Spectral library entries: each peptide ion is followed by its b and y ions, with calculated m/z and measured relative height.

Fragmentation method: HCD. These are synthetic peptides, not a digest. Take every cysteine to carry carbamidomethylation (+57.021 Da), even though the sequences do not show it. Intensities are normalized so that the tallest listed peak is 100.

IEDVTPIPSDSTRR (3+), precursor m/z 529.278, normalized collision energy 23
243.134 27 b2
358.161 10 b3
409.709 3 y7^2
457.229 3 b4
514.778 33 y9^2
519.300 1 y4
558.277 2 b5
565.302 33 y10^2
614.836 17 y11^2
672.349 100 y12^2
736.871 31 y13^2

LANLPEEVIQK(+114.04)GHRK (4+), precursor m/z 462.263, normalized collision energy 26
147.113 2 y1
185.128 12 b2
299.171 46 b3
303.214 2 y2
327.530 5 y7^3
360.553 6 y8^3
370.220 4 y5^2
412.255 40 b4
434.249 21 y6^2
440.273 2 y3
478.932 42 y11^3
490.791 91 y7^2
497.294 6 y4
509.308 16 b5
516.627 6 y12^3
540.325 81 y8^2
567.313 2 b14^3
578.320 2 y14^3
604.847 100 y9^2
638.351 11 b6
669.368 36 y10^2
717.894 78 y11^2
739.432 6 y5
767.393 16 b7
774.436 6 y12^2
831.458 1 y13^2
866.462 3 b8
867.491 5 y6

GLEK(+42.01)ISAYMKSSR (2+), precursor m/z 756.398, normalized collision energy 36
171.113 8 b2
175.119 15 y1
300.155 31 b3
349.183 8 y3
470.261 9 b4
477.278 7 y4
608.318 8 y5
771.382 8 y6
842.419 16 y7
929.451 100 y8
1042.535 56 y9
1212.641 6 y10

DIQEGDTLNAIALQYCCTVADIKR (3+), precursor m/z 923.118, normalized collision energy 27
175.119 11 y1
229.118 37 b2
303.214 6 y2
357.177 41 b3
416.298 15 y3
486.219 15 b4
531.325 5 y4
561.773 4 y9^2
602.362 12 y5
643.305 11 y10^2
701.430 7 y6
707.334 7 y11^2
763.876 14 y12^2
799.395 30 y13^2
802.478 4 y7
855.937 16 y14^2
891.456 22 y15^2
948.477 47 y16^2
962.509 9 y8
1005.019 23 y17^2
1055.543 25 y18^2
1057.480 3 b10
1113.056 16 y19^2
1122.539 19 y9
1141.567 100 y20^2
1206.088 65 y21^2
1270.118 21 y22^2
1285.603 23 y10
1413.661 15 y11
1526.745 9 y12
1597.782 23 y13
1710.867 4 y14
1781.904 4 y15

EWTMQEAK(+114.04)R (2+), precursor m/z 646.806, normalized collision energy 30
175.119 22 y1
316.129 16 b2
373.201 5 y5^2
417.177 13 b3
417.257 15 y2
438.721 5 y6^2
488.294 35 y3
489.245 8 y7^2
582.285 6 y8^2
617.337 62 y4
745.395 78 y5
876.436 62 y6
977.483 100 y7

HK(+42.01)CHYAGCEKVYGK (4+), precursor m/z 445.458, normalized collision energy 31
147.113 33 y1
204.134 78 y2
233.637 2 y4^2
297.684 3 y5^2
303.134 74 b4^2
308.172 39 b2
367.198 100 y3
384.666 52 b5^2
420.185 43 b6^2
437.877 4 y11^3
442.221 11 y7^2
448.695 53 b7^2
466.266 64 y4
468.202 13 b3
470.731 32 y8^2
471.545 25 b11^3
491.220 8 y12^3
506.250 54 y9^2
528.711 43 b8^2
544.906 8 b13^3
547.922 19 y13^3
587.782 25 y10^2
593.232 56 b9^2
594.361 18 y5
605.261 78 b4
656.311 3 y11^2
657.279 26 b10^2
706.814 3 b11^2
723.404 12 y6
768.325 12 b5
839.362 10 b6
883.434 7 y7
896.383 12 b7
940.456 14 y8
1011.493 8 y9
1056.414 3 b8
1185.456 4 b9

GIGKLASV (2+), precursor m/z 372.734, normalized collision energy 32
118.086 100 y1
171.113 27 b2
205.118 76 y2
228.134 8 b3
259.171 1 y5^2
276.155 3 y3
469.313 33 b5
540.350 32 b6
574.356 16 y6
627.382 13 b7

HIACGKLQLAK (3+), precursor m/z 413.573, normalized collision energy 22
147.113 52 y1
218.150 19 y2
251.150 41 b2
286.692 9 y5^2
322.187 3 b3
331.234 9 y3
334.171 4 b6^2
390.713 11 b7^2
454.742 19 b8^2
482.218 3 b4
494.784 100 y9^2
511.284 29 b9^2
539.240 19 b5
546.803 44 b10^2
551.326 75 y10^2
572.377 36 y5
667.334 9 b6
757.493 4 y7

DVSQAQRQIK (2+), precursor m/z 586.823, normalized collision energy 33
215.103 45 b2
302.135 7 b3
436.259 7 y7^2
479.775 80 y8^2
501.230 6 b5
529.309 12 y9^2
544.357 20 y4
672.415 41 y5
743.452 83 y6
871.511 27 y7
958.543 100 y8

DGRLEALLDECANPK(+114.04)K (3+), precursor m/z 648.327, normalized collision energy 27
147.113 12 y1
243.655 1 y3^2
321.664 3 b6^2
329.157 2 b3
378.206 10 b7^2
389.251 6 y2
416.211 10 y6^2
434.748 9 b8^2
442.241 2 b4
480.732 6 y7^2
486.303 73 y3
492.261 16 b9^2
538.245 9 y8^2
556.783 10 b10^2
571.283 13 b5
594.788 9 y9^2
600.346 35 y4
636.798 2 b11^2
642.321 47 b6
671.383 41 y5
729.338 3 b13^2
755.405 100 b7
831.414 40 y6
868.489 48 b8
898.933 3 b15^2
960.457 16 y7
983.516 37 b9
1075.484 33 y8
1112.558 27 b10
1188.568 5 y9
1272.589 3 b11
1343.626 3 b12
1457.669 3 b13